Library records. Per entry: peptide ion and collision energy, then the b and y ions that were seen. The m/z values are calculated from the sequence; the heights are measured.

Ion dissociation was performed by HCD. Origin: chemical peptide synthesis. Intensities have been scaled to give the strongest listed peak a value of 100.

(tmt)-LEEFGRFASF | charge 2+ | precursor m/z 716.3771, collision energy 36
166.0863 | 37 <y1>; 253.1183 | 39 <y2>; 324.1554 | 3 <y3>; 343.2543 | 52 <b1>;
471.2238 | 4 <y4>; 472.2969 | 56 <b2>; 481.2689 | 64 <b6++>; 554.8030 | 12 <b7++>;
590.3217 | 21 <b8++>; 601.3395 | 100 <b3>; 627.3250 | 7 <y5>; 633.8376 | 27 <b9++>;
684.3464 | 27 <y6>; 748.4079 | 63 <b4>; 805.4293 | 35 <b5>; 831.4148 | 60 <y7>;
960.4574 | 48 <y8>; 1089.5000 | 60 <y9>

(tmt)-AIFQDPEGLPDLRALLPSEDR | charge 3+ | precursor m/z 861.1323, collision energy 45
175.1190 | 91 <y1>; 290.1459 | 44 <y2>; 301.2073 | 100 <b1>; 414.2914 | 63 <b2>;
419.1885 | 2 <y3>; 506.2205 | 5 <y4>; 528.7935 | 2 <y9++>; 561.3598 | 33 <b3>;
585.3355 | 41 <y10++>; 603.2733 | 39 <y5>; 689.4184 | 17 <b4>; 691.3754 | 3 <y12++>;
716.3574 | 13 <y6>; 776.4281 | 6 <y14++>; 804.4453 | 70 <b5>; 829.4414 | 13 <y7>;
841.4592 | 2 <b13++>; 889.4758 | 15 <y16++>; 900.4785 | 26 <y8>; 901.4981 | 9 <b6>;
933.5198 | 1 <b15++>; 1030.5406 | 5 <b7>; 1087.5621 | 8 <b8>; 1169.6637 | 1 <y10>;
1200.6462 | 2 <b9>

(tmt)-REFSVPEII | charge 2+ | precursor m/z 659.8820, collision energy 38
132.1019 | 4 <y1>; 245.1860 | 12 <y2>; 375.2108 | 10 <b4++>; 386.2713 | 3 <b1>;
424.7450 | 12 <b5++>; 471.2813 | 8 <y4>; 473.2714 | 17 <b6++>; 515.3139 | 2 <b2>;
537.7927 | 100 <b7++>; 594.3347 | 13 <b8++>; 662.3823 | 1 <b3>; 749.4144 | 11 <b4>;
848.4828 | 21 <b5>; 1074.5781 | 29 <b7>; 1187.6622 | 2 <b8>

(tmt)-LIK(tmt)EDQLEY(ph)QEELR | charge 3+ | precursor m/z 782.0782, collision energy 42
175.1190 | 68 <y1>; 288.2030 | 60 <y2>; 343.2543 | 52 <b1>; 407.3018 | 8 <b3++>;
417.2456 | 20 <y3>; 456.3383 | 18 <b2>; 471.8231 | 10 <b4++>; 529.3365 | 100 <b5++>;
546.2882 | 7 <y4>; 593.3658 | 30 <b6++>; 649.9078 | 15 <b7++>; 674.3468 | 4 <y5>;
714.4291 | 33 <b8++>; 813.5963 | 1 <b3>; 835.9440 | 6 <b9++>; 899.9733 | 2 <b10++>;
917.3765 | 8 <y6>; 964.4946 | 2 <b11++>; 1001.4902 | 2 <y13++>; 1046.4191 | 3 <y7>;
1057.6658 | 4 <b5>; 1159.5031 | 5 <y8>; 1402.5886 | 2 <y10>; 1531.6312 | 2 <y11>

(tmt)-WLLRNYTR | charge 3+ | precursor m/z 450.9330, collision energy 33
175.1190 | 75 <y1>; 276.1666 | 22 <y2>; 355.1906 | 5 <y5++>; 399.7630 | 34 <b4++>;
411.7327 | 7 <y6++>; 416.2495 | 50 <b1>; 439.2299 | 31 <y3>; 456.7845 | 40 <b5++>;
468.2747 | 20 <y7++>; 529.3336 | 100 <b2>; 538.3162 | 28 <b6++>; 553.2729 | 62 <y4>;
588.8400 | 46 <b7++>; 642.4177 | 21 <b3>